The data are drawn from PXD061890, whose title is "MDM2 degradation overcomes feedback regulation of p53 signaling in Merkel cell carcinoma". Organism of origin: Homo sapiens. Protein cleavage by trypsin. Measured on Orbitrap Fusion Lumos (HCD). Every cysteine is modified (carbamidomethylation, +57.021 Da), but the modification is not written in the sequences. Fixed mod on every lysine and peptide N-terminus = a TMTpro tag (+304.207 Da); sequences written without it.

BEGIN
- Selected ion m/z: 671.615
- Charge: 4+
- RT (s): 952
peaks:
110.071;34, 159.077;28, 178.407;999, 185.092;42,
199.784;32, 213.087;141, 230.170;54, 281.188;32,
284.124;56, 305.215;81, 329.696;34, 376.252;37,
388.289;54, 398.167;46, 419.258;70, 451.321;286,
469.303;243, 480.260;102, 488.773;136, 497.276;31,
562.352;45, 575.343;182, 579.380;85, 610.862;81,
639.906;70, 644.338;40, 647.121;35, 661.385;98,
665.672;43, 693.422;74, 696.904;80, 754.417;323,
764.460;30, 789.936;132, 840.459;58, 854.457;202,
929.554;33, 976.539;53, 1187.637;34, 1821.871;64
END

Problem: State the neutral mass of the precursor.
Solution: By the relation M = (m/z − 1.00728) × 4, M is 2682.431 Da.

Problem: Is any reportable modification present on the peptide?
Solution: None to report.

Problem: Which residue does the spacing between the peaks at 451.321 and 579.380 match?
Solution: The residue matching the gap of 128.059 is glutamine (Q), residue mass 128.059.

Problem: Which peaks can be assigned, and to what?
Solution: 451.321 -> y_1 +K, 579.380 -> y_2 +Q, 693.422 -> y_3 +N, 764.460 -> y_4 +A, 976.539 -> y_6 +PD, 488.773 -> y_6++, 376.252 -> b_1 +A, 469.303 -> b_3++ +EK, 575.343 -> b_5++ +PD, 610.862 -> b_6++ +A, 661.385 -> b_7++ +T, 696.904 -> b_8++ +A, 754.417 -> b_9++ +D, 789.936 -> b_10++ +A, 854.457 -> b_11++ +E, 562.352 -> y_2-NH3, 480.260 -> y_6-NH3++, 185.092 -> internal PD-CO, 213.087 -> internal PD, 284.124 -> internal PDA, 398.167 -> internal PDAN, 305.215 -> cleaved tag

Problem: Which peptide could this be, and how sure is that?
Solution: AEKPDATADAEPDANQK (firm, 99%)